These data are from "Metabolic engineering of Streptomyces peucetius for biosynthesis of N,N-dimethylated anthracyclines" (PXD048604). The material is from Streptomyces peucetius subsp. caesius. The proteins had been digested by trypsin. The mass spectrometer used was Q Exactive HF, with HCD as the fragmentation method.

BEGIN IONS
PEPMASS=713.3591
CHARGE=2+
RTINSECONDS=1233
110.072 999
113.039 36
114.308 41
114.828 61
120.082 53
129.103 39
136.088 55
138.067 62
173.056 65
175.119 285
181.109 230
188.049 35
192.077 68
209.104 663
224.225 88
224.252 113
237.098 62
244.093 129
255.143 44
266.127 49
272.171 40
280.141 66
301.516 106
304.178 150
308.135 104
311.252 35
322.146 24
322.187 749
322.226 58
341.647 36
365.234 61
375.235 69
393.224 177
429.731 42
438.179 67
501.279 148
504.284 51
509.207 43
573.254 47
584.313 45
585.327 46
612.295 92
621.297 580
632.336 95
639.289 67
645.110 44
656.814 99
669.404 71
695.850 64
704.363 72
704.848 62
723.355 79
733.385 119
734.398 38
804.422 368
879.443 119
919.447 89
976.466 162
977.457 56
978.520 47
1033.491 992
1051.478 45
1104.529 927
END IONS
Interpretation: IAHAGGDATGAEISR
Confidence in the match: firm
Also possible: n/a
Modified residues: none; Calculated monoisotopic mass: 1424.7008 Da; Error: +2.0 ppm; Explained intensity: 75%; Bond coverage: 11 of 14; Protein's organism: Streptomyces peucetius; Observed mass: 1424.704 Da; Residues whose order the peaks leave open: G10-E12, I13-S14
Peak assignments: 110.072 imm(H); 173.056 GD internal; 175.119 y(1); 181.109 AH-CO internal; 209.104 AH internal; 244.093 GDA internal; 266.127 HAG internal; 280.141 AHA internal; 304.178 b(3)-H2O; 322.187 b(3); 375.235 y(3); 393.224 b(4); 612.295 y(13)-H2O^2; 621.297 y(13)^2; 632.336 y(6); 656.814 y(14)^2; 704.848 parent-NH3^2; 733.385 y(7); 804.422 y(8); 919.447 y(9); 976.466 y(10); 1033.491 y(11); 1051.478 b(12); 1104.529 y(12)